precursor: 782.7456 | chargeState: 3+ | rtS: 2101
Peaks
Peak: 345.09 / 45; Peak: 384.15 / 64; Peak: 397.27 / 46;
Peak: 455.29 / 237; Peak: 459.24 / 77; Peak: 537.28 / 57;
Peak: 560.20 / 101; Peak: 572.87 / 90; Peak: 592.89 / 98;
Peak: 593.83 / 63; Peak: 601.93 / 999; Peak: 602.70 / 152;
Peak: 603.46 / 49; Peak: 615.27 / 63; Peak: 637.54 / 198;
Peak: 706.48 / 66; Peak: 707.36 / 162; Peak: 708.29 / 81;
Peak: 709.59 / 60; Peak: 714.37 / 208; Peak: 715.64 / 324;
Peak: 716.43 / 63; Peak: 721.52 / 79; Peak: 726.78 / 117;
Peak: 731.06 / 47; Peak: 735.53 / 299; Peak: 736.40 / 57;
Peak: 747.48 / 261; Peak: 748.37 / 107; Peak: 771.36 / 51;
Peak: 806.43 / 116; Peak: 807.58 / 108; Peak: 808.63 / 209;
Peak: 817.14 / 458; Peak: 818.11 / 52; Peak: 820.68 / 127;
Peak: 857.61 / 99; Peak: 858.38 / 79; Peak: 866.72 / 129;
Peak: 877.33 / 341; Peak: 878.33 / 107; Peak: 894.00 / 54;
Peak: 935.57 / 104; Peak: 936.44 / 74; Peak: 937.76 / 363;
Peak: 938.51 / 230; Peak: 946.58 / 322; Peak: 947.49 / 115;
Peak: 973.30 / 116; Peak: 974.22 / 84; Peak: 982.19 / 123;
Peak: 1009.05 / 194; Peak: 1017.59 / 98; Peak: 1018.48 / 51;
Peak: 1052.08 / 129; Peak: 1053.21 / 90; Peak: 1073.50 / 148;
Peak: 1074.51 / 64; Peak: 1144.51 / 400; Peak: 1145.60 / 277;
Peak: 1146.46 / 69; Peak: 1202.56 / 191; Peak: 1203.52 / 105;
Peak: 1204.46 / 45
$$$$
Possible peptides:
- ALQAAC(+57.02)VYPVAPGIEVFTNTPK, 0.99
Molecular formula: C107H168N26O31S; Share of listed intensity explained: 64%; Cleavages seen: 15 of 21; Source protein: Ferredoxin (B2M23_11935, A0AAC9QUW4); Position in protein: 61-82; Species: Eubacterium limosum; Observed mass: 2345.215 Da; Residues whose order the peaks leave open: A1-Q3, P9-V10, P12-I14, P21-K22
Peaks accounted for:
| m/z | ion |
|---|---|
| 345.09 | y3 |
| 384.15 | b4 |
| 455.29 | b5 |
| 459.24 | y4 |
| 560.20 | y5 |
| 572.87 | b11++ |
| 592.89 | y11-H2O++ |
| 601.93 | y11++ |
| 615.27 | b6 |
| 637.54 | y12++ |
| 706.48 | b14++ |
| 707.36 | y6 |
| 708.29 | y6 isotope |
| 714.37 | b7 |
| 735.53 | y14++ |
| 806.43 | y7 |
| 817.14 | y15++ |
| 820.68 | b16++ |
| 857.61 | y16-H2O++ |
| 866.72 | y16++ |
| 877.33 | b8 |
| 878.33 | b8 isotope |
| 894.00 | b17++ |
| 935.57 | y8 or b18-H2O++ |
| 946.58 | y17++ |
| 982.19 | y18++ |
| 1017.59 | y19++ |
| 1052.08 | b20++ |
| 1073.50 | b10 |
| 1074.51 | b10 isotope |
| 1144.51 | b11 |
| 1145.60 | b11 isotope |
| 1202.56 | y11 |
| 1203.52 | y11 isotope |

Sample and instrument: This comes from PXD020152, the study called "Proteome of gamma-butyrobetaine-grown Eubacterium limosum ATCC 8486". Sample source (organism): Eubacterium limosum. Conditions of this sample: strain: ATCC 8486; genome: CP019962.1; material: cells; treatment: gamma-butyrobetaine as growth substrate; dose: 50 mM; medium: defined anaerobic low salt medium. The protease here was trypsin. What were the spectra measured on? Orbitrap Fusion. MS2 resolution: low (0.5 m/z tolerance).